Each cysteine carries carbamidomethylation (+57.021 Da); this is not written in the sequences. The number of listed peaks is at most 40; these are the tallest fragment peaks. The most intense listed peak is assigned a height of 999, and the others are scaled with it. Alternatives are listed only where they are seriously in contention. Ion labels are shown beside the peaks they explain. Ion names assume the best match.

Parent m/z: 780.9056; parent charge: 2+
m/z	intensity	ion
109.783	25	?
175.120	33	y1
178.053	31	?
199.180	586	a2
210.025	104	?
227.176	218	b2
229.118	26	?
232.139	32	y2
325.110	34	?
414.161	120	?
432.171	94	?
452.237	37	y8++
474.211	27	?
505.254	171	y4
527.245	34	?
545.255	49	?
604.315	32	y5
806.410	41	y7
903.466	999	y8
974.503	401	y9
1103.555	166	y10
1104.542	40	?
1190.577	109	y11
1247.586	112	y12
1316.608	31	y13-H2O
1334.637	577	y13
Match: LISGSEAPTTVSWGR (prob. 99%)
PTMs: none | Formula: C68H109N19O23 | Precursor mass error: +1.5 ppm | Intensity explained: 86% | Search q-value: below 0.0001 | From protein: Glutamine synthetase (RAM_06190, A0A9R0NSD4) | Organism: Amycolatopsis mediterranei | Neutral mass: 1559.797 Da

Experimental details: Source species: Amycolatopsis mediterranei S699. Sample details: material: cells. Proteolysis: trypsin. Data acquired on Q Exactive.